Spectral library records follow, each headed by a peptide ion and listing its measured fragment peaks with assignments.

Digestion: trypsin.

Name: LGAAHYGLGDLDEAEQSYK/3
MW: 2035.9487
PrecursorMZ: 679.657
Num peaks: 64
102.056 10 immonium E
110.068 12
129.101 40 y1-H2O
130.077 7
136.076 8 immonium Y
147.111 16 y1
174.160 18
183.128 10
199.126 6
201.114 17
201.147 6
211.144 6
217.081 6 internal DE-CO
229.118 12 internal DL
245.078 11 internal DE
274.188 7
310.180 11 y2
397.209 18 y3
450.248 12 b5
500.228 7
508.244 9 y4-NH3
511.336 16
517.288 7
525.268 14 y4
585.319 6 a6
613.310 15 b6
636.295 7 y5-H2O
654.309 24 y5
670.334 24 b7
686.352 6
724.459 6
725.346 46 y6
731.404 9
750.346 13
755.416 6
755.421 6 a8
783.415 18 b8
785.383 10
802.444 19
836.380 12 y7-H2O
840.441 11 b9
842.380 22
849.415 10
854.389 36 y7
926.512 27
931.483 26
948.473 7
951.402 9 y8-H2O
955.464 100 b10
969.416 58 y8
988.518 6
988.523 9
1040.559 11 a11
1044.558 7
1068.548 9 b11
1070.496 12
1082.499 6 y9
1087.589 7
1183.572 16 b12
1183.581 10
1254.554 6 y11
1285.575 10
1723.812 6
1923.882 9 y18
Conf.: 99%

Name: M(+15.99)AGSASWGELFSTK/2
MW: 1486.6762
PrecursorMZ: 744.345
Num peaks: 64
110.071 6
120.081 20 immonium F
127.086 20
129.101 97 y1-H2O
131.125 6
136.075 14
147.109 19
156.146 8
159.096 14
171.097 6
174.159 53
183.143 13
187.112 9
191.085 62 a2
199.120 7
205.239 11
212.109 11
216.097 15 internal AGS
219.082 66 b2
226.090 6
230.120 11
248.161 13 y2
276.112 14
335.185 28
345.123 13 b4-H2O
363.143 11
416.160 7 b5-H2O
477.246 10
482.259 32 y4
576.317 6
580.271 7
595.346 21 y5
598.282 8 y11-NH3 2+
605.300 7
616.296 6
652.313 7
655.344 12
673.355 100
680.322 6
689.396 10
699.328 7
702.320 6
708.330 6
712.348 7 p-CH4SO 2+
724.386 11 y6
781.409 70 y7
788.472 11
967.488 41 y8
1030.587 9
1035.467 11
1054.519 64 y9
1125.558 41 y10
1159.628 11
1181.597 10
1194.572 6 y11-H2O
1212.585 23 y11
1251.591 9 y12-H2O
1269.614 49 y12
1332.630 6
1340.648 16 y13
1350.634 14
1350.643 9
1469.677 8
1964.953 8
Conf.: 99%

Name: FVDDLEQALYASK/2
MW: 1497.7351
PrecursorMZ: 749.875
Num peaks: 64
103.074 2
110.070 1
120.081 99 immonium F
129.100 12
136.076 5 immonium Y
147.112 7 y1
174.157 3
187.127 2
201.119 3
219.149 100 a2
229.129 3
231.066 2
234.145 14 y2
240.108 2
247.144 24 b2
258.116 3
261.154 2
277.146 2
287.197 3
305.182 17 y3
311.136 4
330.133 8
344.146 7 internal DDL
348.192 4 internal ALY
358.164 2 internal DLE
362.172 9 b3
397.209 1
419.231 2 internal ALYA
424.218 3
431.247 4
433.213 2
442.233 5 internal LEQA
445.197 1
459.222 2
468.246 29 y4
473.189 6 internal DDLE
477.198 13 b4
486.218 1 internal DLEQ
491.212 3
530.262 2
557.257 4
562.289 6
572.266 2 b5-H2O
581.330 17 y5
587.279 2
601.244 3
617.305 2
652.365 21 y6
672.284 17
676.341 3 y12 2+
691.332 1
701.319 1 b6-H2O
767.351 3
780.425 21 y7
891.455 7 y8-H2O
900.411 2 b8-H2O
909.468 36 y8
930.426 2
1104.550 2
1119.555 2
1234.590 8 y11-H2O
1252.606 64 y11
1398.711 2
1423.685 2
Conf.: 99%

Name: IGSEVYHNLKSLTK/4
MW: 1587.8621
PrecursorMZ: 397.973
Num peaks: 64
102.055 51 immonium E
105.978 5
110.071 90 immonium H
117.066 36
120.081 28
127.041 27
129.100 100
130.086 39 y1-NH3
136.076 56 immonium Y
143.118 6 a2
145.061 25
147.112 57 y1
155.082 7
175.118 15
183.095 39
185.108 6
189.087 29
200.106 85
201.130 22
204.135 10
217.094 31
229.120 20
230.145 12
235.139 18
240.098 5
248.161 37 y2
252.109 12
256.094 23
284.105 11
301.130 25
311.135 23
328.161 42
355.208 24
364.162 5
381.186 8
415.172 9 internal YHN
419.209 34
448.277 24 y4
454.276 8
458.259 5
460.131 6
461.775 7 y8-H2O 2+
462.275 9 y8-NH3 2+
500.358 6
505.381 12
511.256 29
514.240 7 internal VYHN
514.307 13
517.367 17
520.245 6
544.259 7
554.343 6
566.300 18
576.373 18 y5
625.279 8
666.376 9 y11 2+
682.329 23
689.453 13 y6
803.501 45 y7
940.560 70 y8
1067.596 11
1103.623 35 y9
1202.690 21 y10
1313.728 29 y11-H2O
Conf.: 99%

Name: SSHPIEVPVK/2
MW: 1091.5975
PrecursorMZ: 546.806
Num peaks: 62
102.055 2 immonium E
110.071 73 immonium H
120.081 2
130.086 15 y1-NH3
136.076 1
138.067 4
147.109 31
152.083 1
169.134 7
173.128 1
175.097 3
180.077 1
183.149 28 internal PI-CO
185.165 8
197.124 9
204.135 3
209.104 1
211.144 20 internal PI
213.160 2
218.104 1
220.120 3
225.099 3 internal SH
235.118 4 internal HP
246.154 7
250.131 5
253.095 2
264.112 16
276.110 21
282.161 9
284.134 3 a3
294.120 28 b3-H2O
312.130 33 b3
340.187 20 internal PIE
343.234 51 y3
381.251 2
411.263 5
440.184 7
442.299 16 y4
527.258 8
536.307 4 internal PIEVP
571.345 6 y5
576.314 7
598.294 12
651.312 20 b6
697.361 10
722.385 5 a7
732.380 6
750.379 42 b7
768.396 35
781.482 100 y7
781.485 8
847.477 6
877.499 21
879.314 21
881.495 18
900.536 9 y8-H2O
918.529 3
918.544 22 y8
946.497 5 b9
978.534 6
978.538 23
1092.604 30 p
Conf.: 99%

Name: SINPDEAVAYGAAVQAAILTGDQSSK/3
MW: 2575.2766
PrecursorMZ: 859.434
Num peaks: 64
101.071 16 immonium Q
120.081 22
129.094 23
136.075 39 immonium Y
147.108 15
159.092 11
173.129 62 a2
201.120 39 b2
213.096 22
228.137 22
271.147 15
299.172 14 internal AVQ
315.166 22 b3
321.176 15 y3
342.140 17
413.171 26
432.209 11 y4-NH3
449.235 21 y4
469.382 14
512.233 14 internal PDEAV
533.276 13
553.375 18
559.259 17
564.261 17 y5
583.271 12 internal PDEAVA
594.781 13
621.284 68 y6
626.294 13
630.295 12
648.296 22
679.318 14
692.350 12
695.306 16
697.313 13
702.336 14
709.322 18 b7-H2O
713.322 19
722.331 100 y7
727.329 14 b7
731.332 16
738.353 16
746.337 12
759.324 12
766.352 12
784.362 13
803.383 12
808.386 17 b8-H2O
817.407 14 y8-H2O
826.391 15 b8
835.416 100 y8
873.433 14
879.420 16 b9-H2O
897.429 19 b9
917.409 14
924.440 13
948.498 61 y9
1019.537 62 y10
1059.473 12
1059.479 23
1090.569 61 y11
1199.592 11
1218.635 30 y12
1264.618 23
1301.595 11
Conf.: 99%